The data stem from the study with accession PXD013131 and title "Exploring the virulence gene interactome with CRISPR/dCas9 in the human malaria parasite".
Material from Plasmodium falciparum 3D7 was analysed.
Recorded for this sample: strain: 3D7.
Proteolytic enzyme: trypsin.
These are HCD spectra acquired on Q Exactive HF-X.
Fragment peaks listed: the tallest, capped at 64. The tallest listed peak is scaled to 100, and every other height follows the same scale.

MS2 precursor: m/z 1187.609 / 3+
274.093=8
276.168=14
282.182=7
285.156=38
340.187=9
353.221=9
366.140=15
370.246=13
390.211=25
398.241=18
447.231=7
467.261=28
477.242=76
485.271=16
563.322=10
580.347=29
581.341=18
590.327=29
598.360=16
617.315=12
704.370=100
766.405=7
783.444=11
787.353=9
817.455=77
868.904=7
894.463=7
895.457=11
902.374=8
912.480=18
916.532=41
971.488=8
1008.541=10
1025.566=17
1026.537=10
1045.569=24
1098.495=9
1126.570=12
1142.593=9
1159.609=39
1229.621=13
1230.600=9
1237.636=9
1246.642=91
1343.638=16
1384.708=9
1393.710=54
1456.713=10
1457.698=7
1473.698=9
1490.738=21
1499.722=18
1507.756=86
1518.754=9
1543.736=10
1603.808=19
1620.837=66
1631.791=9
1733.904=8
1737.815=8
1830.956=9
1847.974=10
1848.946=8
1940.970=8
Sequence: VANLSIGQELTEEDLTNILNFSNEVINLSNTR
P(correct): 0.99
Elemental formula: C152H250N42O56
Matched intensity: 77%
Source protein: Nucleolar protein 56 (PF3D7_1118500, Q8III3)
Position in protein: 249-280
Order taken from the database: V1-N3, G7-Q8, T11-E13, L15-T16, N17-I18, E24-V25, T31-R32
Interpreted peaks:
274.093=8 [unassigned]
276.168=14 [y2]
282.182=7 [unassigned]
285.156=38 [b3]
340.187=9 [unassigned]
353.221=9 [unassigned]
366.140=15 [unassigned]
370.246=13 [a4]
390.211=25 [y3]
398.241=18 [b4]
447.231=7 [unassigned]
467.261=28 [b5-H2O]
477.242=76 [y4]
485.271=16 [b5]
563.322=10 [unassigned]
580.347=29 [b6-H2O]
581.341=18 [unassigned]
590.327=29 [y5]
598.360=16 [b6]
617.315=12 [unassigned]
704.370=100 [y6]
766.405=7 [b8-NH3]
783.444=11 [b8]
787.353=9 [unassigned]
817.455=77 [y7]
868.904=7 [unassigned]
894.463=7 [b9-H2O]
895.457=11 [b9-NH3]
902.374=8 [unassigned]
912.480=18 [b9]
916.532=41 [unassigned]
971.488=8 [unassigned]
1008.541=10 [b10-NH3]
1025.566=17 [b10]
1026.537=10 [unassigned]
1045.569=24 [y9]
1098.495=9 [unassigned]
1126.570=12 [unassigned]
1142.593=9 [y10-NH3]
1159.609=39 [y10]
1229.621=13 [y11-NH3]
1230.600=9 [unassigned]
1237.636=9 [b12-H2O]
1246.642=91 [y11]
1343.638=16 [unassigned]
1384.708=9 [b13]
1393.710=54 [y12]
1456.713=10 [unassigned]
1457.698=7 [unassigned]
1473.698=9 [unassigned]
1490.738=21 [y13-NH3]
1499.722=18 [b14]
1507.756=86 [y13]
1518.754=9 [unassigned]
1543.736=10 [unassigned]
1603.808=19 [y14-NH3]
1620.837=66 [y14]
1631.791=9 [unassigned]
1733.904=8 [unassigned]
1737.815=8 [unassigned]
1830.956=9 [unassigned]
1847.974=10 [y16]
1848.946=8 [unassigned]
1940.970=8 [b18]